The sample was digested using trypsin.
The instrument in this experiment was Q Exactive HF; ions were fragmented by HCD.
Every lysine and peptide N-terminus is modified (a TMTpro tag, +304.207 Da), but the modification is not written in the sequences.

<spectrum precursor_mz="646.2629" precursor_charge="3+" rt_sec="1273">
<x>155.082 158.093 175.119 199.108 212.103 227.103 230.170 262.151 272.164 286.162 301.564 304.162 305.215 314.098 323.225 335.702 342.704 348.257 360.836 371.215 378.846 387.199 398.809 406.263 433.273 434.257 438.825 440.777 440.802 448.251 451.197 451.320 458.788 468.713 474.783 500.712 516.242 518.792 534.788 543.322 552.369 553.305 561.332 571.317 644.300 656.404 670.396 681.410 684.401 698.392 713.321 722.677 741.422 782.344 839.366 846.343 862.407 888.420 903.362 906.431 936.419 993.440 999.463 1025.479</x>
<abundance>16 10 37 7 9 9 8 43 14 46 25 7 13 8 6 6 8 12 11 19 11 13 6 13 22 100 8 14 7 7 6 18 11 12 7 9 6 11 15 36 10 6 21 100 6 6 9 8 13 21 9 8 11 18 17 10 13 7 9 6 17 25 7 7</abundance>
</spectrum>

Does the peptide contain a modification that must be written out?
Yes, the peptide has phosphorylation on S7, phosphorylation on S8 and oxidation on M11.

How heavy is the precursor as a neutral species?
Subtract 1.00728 from the m/z and multiply the result by 3: 1935.767 Da.

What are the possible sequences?
EHLGPGS(ph)S(ph)QEM(ox)ER (90%)

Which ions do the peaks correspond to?
155.082	internal GP
158.093	y1-17
175.119	y1
212.103	internal GPG
286.162	b2(2+)
304.162	y2
305.215	tag ion
342.704	b3(2+)
371.215	b4(2+)
387.199	y3-64
406.263	a1
434.257	b1
448.251	b6(2+)
451.197	y3
516.242	y4-64
543.322	a2
553.305	b2-18
571.317	b2
644.300	y5-64
656.404	a3
684.401	b3
741.422	b4

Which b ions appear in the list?
b1, b2, b3, b4 and b6.

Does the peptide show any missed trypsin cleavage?
No, none.

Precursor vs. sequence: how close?
Error in ppm: -4.7 (calculated m/z 646.2659).

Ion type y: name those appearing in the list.
y1, y2 and y3.